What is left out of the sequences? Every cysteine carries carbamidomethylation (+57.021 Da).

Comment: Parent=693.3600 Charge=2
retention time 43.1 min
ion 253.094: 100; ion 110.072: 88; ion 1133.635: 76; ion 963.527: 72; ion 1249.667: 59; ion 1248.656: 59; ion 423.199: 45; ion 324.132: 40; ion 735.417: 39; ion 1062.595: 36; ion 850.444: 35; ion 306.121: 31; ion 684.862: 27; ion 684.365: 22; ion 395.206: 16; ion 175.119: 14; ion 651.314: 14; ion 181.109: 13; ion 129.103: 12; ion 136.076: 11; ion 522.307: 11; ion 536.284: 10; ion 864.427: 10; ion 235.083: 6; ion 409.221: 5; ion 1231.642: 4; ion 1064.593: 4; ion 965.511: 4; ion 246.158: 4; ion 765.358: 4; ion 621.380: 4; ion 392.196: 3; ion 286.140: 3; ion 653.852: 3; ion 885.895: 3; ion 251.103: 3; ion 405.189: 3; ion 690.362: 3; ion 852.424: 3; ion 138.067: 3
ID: HDAVLDNVLYAR (confidence 0.90)
Mass error: -3.2 ppm
Share of listed intensity explained: 94%
Cleavages seen: 11 of 11
From protein: Meiotic recombination protein DMC1/LIM15 homolog (DMC1, Q14565)
Taxon: Homo sapiens
Order not shown by the fragments: none
Fragment annotation:
253.094 b2+
110.072 imm. H
1133.635 y10+
963.527 y8+
1249.667 y11+ iso1
1248.656 y11+
423.199 b4+
324.132 b3+
735.417 y6+
1062.595 y9+
850.444 y7+
306.121 b3-H2O+
684.862 prec-H2O++ iso1
684.365 prec-H2O++
395.206 a4+
175.119 y1+
651.314 b6+
136.076 imm. Y
522.307 y4+
536.284 b5+
864.427 b8+
235.083 b2-H2O+
409.221 y3+
1231.642 y11-NH3+
246.158 y2+
765.358 b7+
621.380 y5+
392.196 y3-NH3+
286.140 internal DAV
405.189 b4-H2O+

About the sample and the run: Material from Homo sapiens was analysed. Fragmented by HCD.